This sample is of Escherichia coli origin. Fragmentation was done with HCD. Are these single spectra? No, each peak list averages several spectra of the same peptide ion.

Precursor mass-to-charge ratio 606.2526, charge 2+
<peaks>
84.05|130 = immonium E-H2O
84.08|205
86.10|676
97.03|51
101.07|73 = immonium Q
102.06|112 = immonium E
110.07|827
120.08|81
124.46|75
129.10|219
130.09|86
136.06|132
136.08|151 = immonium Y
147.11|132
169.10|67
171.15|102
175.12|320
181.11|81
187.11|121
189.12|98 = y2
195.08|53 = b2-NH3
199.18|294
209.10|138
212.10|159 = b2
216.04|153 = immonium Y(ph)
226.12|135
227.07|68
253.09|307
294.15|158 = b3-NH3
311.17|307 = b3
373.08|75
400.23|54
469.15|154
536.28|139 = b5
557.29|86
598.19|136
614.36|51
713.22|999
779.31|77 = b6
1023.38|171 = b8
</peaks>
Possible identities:
1. NPVPQY[Phospho]EDVA 0.99
Modifications: phosphorylation on Y6
Elemental formula: C50H75N12O21P
Share of listed intensity explained: 24%
Taxon: Escherichia coli
Order taken from the database: N1-P2, P4-Q5, E7-D8, V9-A10